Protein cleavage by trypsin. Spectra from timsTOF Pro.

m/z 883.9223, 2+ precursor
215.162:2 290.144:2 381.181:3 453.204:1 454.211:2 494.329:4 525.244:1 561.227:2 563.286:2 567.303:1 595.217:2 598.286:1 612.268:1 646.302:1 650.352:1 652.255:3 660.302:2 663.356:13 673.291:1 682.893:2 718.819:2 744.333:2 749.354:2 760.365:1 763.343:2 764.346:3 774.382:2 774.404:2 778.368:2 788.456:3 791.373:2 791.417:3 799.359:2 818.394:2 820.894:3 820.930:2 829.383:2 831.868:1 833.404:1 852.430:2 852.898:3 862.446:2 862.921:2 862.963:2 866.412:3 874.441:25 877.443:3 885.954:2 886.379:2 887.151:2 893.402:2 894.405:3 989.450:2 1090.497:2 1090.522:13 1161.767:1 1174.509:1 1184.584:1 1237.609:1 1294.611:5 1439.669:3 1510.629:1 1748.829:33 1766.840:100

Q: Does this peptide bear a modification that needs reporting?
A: No modifications to list.

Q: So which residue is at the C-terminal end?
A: It is arginine (R).

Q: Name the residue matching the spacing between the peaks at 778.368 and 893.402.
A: The observed gap, 115.034, agrees with the residue mass of aspartate (D), 115.027.

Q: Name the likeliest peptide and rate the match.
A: QLSSGGFTDPNPLYDR (confident, 99%)

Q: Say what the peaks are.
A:
290.144  y2
453.204  y3
663.356  y5
874.441  y7
989.450  y8
1090.522  y9
1237.609  y10
1294.611  y11
763.343  y14^2
778.368  b8
893.402  b9
660.302  b7-NH3
760.365  b8-H2O
1766.840  precursor